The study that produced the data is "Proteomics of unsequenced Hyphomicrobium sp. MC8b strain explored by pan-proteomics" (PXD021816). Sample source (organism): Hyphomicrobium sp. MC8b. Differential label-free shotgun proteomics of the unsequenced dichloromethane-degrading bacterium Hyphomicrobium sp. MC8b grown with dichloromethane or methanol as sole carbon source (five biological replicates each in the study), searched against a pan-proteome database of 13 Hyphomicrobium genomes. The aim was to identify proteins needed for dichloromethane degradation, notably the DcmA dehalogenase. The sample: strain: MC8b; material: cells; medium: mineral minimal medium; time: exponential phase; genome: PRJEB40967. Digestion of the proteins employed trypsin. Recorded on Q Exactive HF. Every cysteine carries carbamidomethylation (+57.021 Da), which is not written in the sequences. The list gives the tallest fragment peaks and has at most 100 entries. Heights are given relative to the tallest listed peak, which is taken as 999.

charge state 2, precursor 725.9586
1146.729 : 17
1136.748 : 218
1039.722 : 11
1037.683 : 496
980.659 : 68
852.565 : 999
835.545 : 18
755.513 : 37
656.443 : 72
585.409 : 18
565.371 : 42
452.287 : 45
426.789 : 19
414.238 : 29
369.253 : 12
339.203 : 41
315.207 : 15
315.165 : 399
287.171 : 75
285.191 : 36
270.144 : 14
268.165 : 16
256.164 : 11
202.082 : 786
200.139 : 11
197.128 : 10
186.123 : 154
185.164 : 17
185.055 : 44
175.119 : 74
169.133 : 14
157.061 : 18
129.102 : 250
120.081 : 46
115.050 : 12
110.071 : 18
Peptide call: SNIVGKPVAALLLR
Estimated confidence: 0.99
Modifications: none
Formula: C66H119N19O17
Theoretical neutral mass: 1449.9031 Da
Mass error: -0.3 ppm
Explained intensity: 89%
Bond coverage: 9 of 13
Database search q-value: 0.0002
Ions assigned: 169.133 PV-28 internal, 175.119 y_1, 185.055 b_2-17, 186.123 GK internal, 197.128 PV internal, 202.082 b_2, 256.164 AAL internal, 268.165 PVA internal, 285.191 VGK internal, 287.171 a_3, 315.165 b_3, 339.203 PVAA internal, 414.238 b_4, 426.789 y_8^2, 452.287 PVAAL internal, 565.371 PVAALL internal, 585.409 y_5, 656.443 y_6, 755.513 y_7, 835.545 y_8-17, 852.565 y_8, 980.659 y_9, 1037.683 y_10, 1136.748 y_11